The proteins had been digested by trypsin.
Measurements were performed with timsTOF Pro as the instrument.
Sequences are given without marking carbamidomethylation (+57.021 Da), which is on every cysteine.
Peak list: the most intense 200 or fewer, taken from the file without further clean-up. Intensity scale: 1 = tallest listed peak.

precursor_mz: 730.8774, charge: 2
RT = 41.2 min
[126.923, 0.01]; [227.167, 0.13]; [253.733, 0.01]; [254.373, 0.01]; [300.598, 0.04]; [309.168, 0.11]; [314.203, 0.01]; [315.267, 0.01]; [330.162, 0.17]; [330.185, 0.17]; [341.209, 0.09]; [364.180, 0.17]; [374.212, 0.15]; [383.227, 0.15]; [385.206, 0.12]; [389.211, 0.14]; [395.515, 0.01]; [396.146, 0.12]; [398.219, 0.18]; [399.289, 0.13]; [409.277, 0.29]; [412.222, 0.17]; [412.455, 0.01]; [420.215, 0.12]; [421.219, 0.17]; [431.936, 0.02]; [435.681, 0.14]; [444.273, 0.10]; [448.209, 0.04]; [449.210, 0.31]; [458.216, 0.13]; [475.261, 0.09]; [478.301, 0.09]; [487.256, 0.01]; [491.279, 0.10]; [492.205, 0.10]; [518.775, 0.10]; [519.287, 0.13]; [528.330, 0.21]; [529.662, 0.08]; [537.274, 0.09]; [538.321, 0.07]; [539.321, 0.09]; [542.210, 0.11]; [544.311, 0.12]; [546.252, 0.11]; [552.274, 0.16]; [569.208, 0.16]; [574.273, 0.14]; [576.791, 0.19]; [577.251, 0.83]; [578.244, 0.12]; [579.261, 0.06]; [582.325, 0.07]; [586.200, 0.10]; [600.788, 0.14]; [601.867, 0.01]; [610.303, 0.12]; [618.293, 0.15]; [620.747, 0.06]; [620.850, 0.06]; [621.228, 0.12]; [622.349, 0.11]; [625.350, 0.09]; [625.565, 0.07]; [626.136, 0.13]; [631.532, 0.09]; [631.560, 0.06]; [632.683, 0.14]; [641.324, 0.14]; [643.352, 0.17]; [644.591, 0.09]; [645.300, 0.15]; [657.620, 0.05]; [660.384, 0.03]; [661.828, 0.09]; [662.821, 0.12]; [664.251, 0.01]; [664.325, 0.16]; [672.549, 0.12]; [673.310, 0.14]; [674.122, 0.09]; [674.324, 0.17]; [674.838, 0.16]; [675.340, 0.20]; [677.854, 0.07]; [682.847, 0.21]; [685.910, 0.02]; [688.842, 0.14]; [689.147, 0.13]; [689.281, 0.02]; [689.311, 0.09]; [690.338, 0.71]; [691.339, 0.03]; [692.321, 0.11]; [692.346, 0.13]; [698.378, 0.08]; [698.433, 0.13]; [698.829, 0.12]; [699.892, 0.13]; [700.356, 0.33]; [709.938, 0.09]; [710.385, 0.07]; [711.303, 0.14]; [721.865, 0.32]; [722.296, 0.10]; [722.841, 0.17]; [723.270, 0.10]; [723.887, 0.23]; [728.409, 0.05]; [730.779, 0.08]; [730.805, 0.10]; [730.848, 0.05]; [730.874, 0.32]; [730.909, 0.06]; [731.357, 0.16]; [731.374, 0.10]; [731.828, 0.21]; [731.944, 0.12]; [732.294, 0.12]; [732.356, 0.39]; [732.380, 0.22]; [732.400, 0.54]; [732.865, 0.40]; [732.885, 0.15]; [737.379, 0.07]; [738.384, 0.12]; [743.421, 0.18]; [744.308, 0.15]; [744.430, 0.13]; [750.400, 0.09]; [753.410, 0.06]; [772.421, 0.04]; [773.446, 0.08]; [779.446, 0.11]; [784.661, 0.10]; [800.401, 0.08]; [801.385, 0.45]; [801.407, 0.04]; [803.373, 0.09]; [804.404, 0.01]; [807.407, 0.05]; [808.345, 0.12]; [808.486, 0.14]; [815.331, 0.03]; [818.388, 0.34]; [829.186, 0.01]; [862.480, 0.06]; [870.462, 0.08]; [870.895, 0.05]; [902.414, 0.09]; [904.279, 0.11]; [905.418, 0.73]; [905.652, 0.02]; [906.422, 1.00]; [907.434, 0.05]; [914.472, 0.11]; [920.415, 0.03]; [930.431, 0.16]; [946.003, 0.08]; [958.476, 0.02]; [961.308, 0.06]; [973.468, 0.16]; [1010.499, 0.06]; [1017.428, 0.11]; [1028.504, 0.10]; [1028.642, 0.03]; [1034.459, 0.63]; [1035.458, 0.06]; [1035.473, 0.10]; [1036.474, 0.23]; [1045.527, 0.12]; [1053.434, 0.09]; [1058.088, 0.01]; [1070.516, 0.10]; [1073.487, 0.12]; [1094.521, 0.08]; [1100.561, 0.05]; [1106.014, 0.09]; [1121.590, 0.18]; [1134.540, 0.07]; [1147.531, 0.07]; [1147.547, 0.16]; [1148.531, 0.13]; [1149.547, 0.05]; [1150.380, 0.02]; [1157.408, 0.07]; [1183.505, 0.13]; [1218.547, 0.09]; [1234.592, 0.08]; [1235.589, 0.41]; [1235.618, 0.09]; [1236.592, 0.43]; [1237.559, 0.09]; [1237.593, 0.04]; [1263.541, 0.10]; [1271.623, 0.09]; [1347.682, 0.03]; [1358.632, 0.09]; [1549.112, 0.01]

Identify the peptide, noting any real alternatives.
ILSLESQLEDSAR
Certainty: 0.99

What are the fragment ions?
448.209 y4, 577.251 y5 +E, 690.338 y6 +L, 818.388 y7 +Q, 905.418 y8 +S, 1034.459 y9 +E, 1147.547 y10 +L, 574.273 y10 2+, 1234.592 y11 +S, 674.324 y12 2+ +L, 314.203 b3 +ILS, 643.352 b6 +LES, 673.310 y6-NH3, 1017.428 y9-NH3, 409.277 b4-H2O, 538.321 b5-H2O, 625.350 b6-H2O, 753.410 b7-H2O, 721.865 prec-H2O 2+, 730.874 prec 2+, 330.162 int. SLE, 458.216 int. LESQ, 691.339 y6 isotope, 731.374 prec 2+ isotope, 1035.458 y9 isotope

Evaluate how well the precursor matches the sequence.
Referenced to the computed m/z of 730.8832, the error is -7.9 ppm.

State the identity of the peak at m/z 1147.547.
m/z 1147.547: y10, the last 10 residues (LESQLEDSAR), charge 1+.